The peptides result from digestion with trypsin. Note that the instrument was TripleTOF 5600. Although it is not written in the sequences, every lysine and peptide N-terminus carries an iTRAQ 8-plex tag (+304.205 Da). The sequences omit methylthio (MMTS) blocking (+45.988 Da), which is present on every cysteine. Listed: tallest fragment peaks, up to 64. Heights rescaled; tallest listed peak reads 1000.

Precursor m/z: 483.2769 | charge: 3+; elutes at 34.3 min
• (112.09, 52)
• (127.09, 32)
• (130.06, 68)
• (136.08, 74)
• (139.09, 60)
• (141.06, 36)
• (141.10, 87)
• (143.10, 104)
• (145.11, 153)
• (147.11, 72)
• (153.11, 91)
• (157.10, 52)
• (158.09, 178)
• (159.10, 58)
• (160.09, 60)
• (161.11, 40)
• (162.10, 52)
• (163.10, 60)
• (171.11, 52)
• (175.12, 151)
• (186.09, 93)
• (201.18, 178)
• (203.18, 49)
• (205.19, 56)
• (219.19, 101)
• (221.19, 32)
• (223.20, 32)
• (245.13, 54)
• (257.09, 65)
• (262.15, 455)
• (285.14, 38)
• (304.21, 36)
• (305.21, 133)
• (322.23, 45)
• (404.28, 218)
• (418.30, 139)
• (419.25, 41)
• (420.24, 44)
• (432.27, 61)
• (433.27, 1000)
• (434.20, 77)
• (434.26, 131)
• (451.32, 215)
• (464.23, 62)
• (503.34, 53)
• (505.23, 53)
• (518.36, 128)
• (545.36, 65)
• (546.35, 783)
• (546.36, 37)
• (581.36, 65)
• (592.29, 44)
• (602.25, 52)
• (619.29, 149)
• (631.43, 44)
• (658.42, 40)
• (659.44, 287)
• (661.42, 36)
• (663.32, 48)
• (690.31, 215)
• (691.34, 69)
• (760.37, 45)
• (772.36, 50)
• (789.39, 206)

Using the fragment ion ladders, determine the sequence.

The precursor's neutral mass is 1446.809 Da, given m/z 483.2769 and charge 3+.

Here is the y series, read from the C-terminus and starting from water plus a proton (19.018):
y1 175.12: +156.10 = R
y2 262.15: +87.03 = S
y4 434.20: +172.05 = a gap that could be D + G
y5 505.23: +71.03 = A
y6 619.29: +114.06 = N
y7 690.31: +71.02 = A
y8 789.39: +99.08 = V
How far from the last y ion to MH+? 658.43 = an unread stretch

b series read N-terminus first; origin at a proton (1.007):
b1 433.27: +432.26 = Q with the terminal +304.21
b2 546.36: +113.09 = L/I
b3 659.44: +113.08 = L/I

Partial sequence: QLLVANA[172.05]SR. I and L are not distinguished.

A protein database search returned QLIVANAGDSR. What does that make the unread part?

172.05 Da is GD, whose residues add up to 172.048.
The peptide's calculated mass is 1446.810 Da.

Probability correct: 0.99
Peak annotations: 175.12 (y(1)+) | 262.15 (y(2)+) | 434.20 (y(4)+) | 505.23 (y(5)+) | 619.29 (y(6)+) | 690.31 (y(7)+) | 789.39 (y(8)+) | 433.27 (b(1)+) | 546.36 (b(2)+) | 659.44 (b(3)+) | 245.13 (y(2)-NH3+) | 602.25 (y(6)-NH3+) | 772.36 (y(8)-NH3+) | 518.36 (a(2)+) | 112.09 (imm(R-NH3))